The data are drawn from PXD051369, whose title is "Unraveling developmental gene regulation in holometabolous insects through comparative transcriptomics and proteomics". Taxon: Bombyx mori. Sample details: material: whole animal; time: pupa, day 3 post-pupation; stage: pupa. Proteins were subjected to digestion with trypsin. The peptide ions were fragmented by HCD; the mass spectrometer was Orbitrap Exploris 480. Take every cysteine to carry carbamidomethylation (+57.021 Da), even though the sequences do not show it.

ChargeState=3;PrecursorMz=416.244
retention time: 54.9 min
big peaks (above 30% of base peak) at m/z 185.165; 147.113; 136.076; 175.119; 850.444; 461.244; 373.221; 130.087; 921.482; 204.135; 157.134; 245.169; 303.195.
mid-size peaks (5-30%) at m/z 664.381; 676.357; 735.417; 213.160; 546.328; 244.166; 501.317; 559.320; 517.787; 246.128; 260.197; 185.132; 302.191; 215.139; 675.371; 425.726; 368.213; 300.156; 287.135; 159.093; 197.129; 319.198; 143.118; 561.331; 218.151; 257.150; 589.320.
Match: LVIADAYKPTR 0.99
Modified residues: none
Theoretical neutral mass: 1245.7081 Da
Species: Bombyx mori
Precursor neutral mass: 1245.710 Da
Explained peaks:
136.076  imm. Y
175.119  y1
185.165  a2
213.160  b2
300.156  int IAD
368.213  y6++
373.221  y3
425.726  y7++
461.244  y8++
501.317  y4
517.787  y9++
664.381  y5
735.417  y6
850.444  y7
921.482  y8